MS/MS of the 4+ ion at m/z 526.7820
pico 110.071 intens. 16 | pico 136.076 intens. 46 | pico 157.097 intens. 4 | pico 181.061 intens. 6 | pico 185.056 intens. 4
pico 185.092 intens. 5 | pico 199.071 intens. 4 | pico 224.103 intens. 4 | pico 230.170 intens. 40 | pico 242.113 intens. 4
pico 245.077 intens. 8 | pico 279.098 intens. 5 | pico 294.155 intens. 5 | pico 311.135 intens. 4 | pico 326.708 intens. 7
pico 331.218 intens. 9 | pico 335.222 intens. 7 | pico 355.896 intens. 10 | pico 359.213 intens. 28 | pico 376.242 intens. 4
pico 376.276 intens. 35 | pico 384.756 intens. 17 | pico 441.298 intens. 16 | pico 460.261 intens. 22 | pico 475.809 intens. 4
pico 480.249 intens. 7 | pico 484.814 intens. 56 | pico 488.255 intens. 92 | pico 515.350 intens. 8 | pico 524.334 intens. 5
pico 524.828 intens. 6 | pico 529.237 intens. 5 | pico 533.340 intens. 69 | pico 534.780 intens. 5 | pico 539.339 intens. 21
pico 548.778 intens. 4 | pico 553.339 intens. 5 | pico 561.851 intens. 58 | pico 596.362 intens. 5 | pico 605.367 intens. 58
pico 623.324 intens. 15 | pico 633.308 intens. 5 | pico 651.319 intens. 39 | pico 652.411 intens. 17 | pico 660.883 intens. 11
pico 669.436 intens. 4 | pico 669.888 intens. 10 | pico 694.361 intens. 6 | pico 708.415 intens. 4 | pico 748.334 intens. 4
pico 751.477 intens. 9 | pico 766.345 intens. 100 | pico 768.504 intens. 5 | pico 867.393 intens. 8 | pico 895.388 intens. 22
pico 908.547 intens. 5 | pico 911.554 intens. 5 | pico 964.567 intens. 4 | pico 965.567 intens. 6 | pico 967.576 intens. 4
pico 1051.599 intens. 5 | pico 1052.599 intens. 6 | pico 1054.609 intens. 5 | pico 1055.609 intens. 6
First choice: [+229.1629]-EEYDESGPSIVHRK[+229.1629] - 99%
Modifications: a TMT 6/10/11-plex tag on the N-terminus and a TMT 6/10/11-plex tag on K14; Formula: C86[13C]8H148N22[15N]2O30; Error: -0.6 ppm; Cleavages seen: 12 of 13; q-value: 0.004; Organism: Plasmodium falciparum; Neutral mass: 2103.099 Da
Interpreted peaks:
pico 110.071 intens. 16 (H immonium) | pico 136.076 intens. 46 (Y immonium) | pico 157.097 intens. 4 (internal-PS-28) | pico 181.061 intens. 6 (unassigned) | pico 185.056 intens. 4 (unassigned)
pico 185.092 intens. 5 (internal-PS) | pico 199.071 intens. 4 (unassigned) | pico 224.103 intens. 4 (internal-SGP-18) | pico 230.170 intens. 40 (whole tag) | pico 242.113 intens. 4 (internal-SGP)
pico 245.077 intens. 8 (internal-DE) | pico 279.098 intens. 5 (internal-YD) | pico 294.155 intens. 5 (unassigned) | pico 311.135 intens. 4 (unassigned) | pico 326.708 intens. 7 (y3-17^2)
pico 331.218 intens. 9 (a1) | pico 335.222 intens. 7 (y3^2) | pico 355.896 intens. 10 (y7^3) | pico 359.213 intens. 28 (b1) | pico 376.242 intens. 4 (y4-17^2)
pico 376.276 intens. 35 (y1) | pico 384.756 intens. 17 (y4^2) | pico 441.298 intens. 16 (y5^2) | pico 460.261 intens. 22 (a2) | pico 475.809 intens. 4 (y6-18^2)
pico 480.249 intens. 7 (unassigned) | pico 484.814 intens. 56 (y6^2) | pico 488.255 intens. 92 (b2) | pico 515.350 intens. 8 (y2-17) | pico 524.334 intens. 5 (y7-18^2)
pico 524.828 intens. 6 (y7-17^2) | pico 529.237 intens. 5 (unassigned) | pico 533.340 intens. 69 (y7^2) | pico 534.780 intens. 5 (unassigned) | pico 539.339 intens. 21 (unassigned)
pico 548.778 intens. 4 (unassigned) | pico 553.339 intens. 5 (y8-17^2) | pico 561.851 intens. 58 (y8^2) | pico 596.362 intens. 5 (y9-18^2) | pico 605.367 intens. 58 (y9^2)
pico 623.324 intens. 15 (a3) | pico 633.308 intens. 5 (b3-18) | pico 651.319 intens. 39 (b3) | pico 652.411 intens. 17 (y3-17) | pico 660.883 intens. 11 (y10-18^2)
pico 669.436 intens. 4 (y3) | pico 669.888 intens. 10 (y10^2) | pico 694.361 intens. 6 (unassigned) | pico 708.415 intens. 4 (unassigned) | pico 748.334 intens. 4 (b4-18)
pico 751.477 intens. 9 (y4-17) | pico 766.345 intens. 100 (b4) | pico 768.504 intens. 5 (y4) | pico 867.393 intens. 8 (a5) | pico 895.388 intens. 22 (b5)
pico 908.547 intens. 5 (unassigned) | pico 911.554 intens. 5 (unassigned) | pico 964.567 intens. 4 (unassigned) | pico 965.567 intens. 6 (unassigned) | pico 967.576 intens. 4 (unassigned)
pico 1051.599 intens. 5 (unassigned) | pico 1052.599 intens. 6 (unassigned) | pico 1054.609 intens. 5 (unassigned) | pico 1055.609 intens. 6 (unassigned)

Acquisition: Sample from Plasmodium falciparum 3D7. Sample conditions: strain: 3D7 DiCre PP7-HA:loxP; material: schizonts (saponin-lysed parasite pellet); medium: RPMI 1640 with Albumax II in human erythrocytes; extract: SMOAC phosphopeptide enrichment, basic reversed-phase fractionation; tmt channels: vehicle (DMSO) vs rapamycin-induced PP7 disruption, 5 each; fraction: fraction 4. The digesting enzyme was trypsin. Precursors were fragmented using HCD; instrument: Orbitrap Eclipse.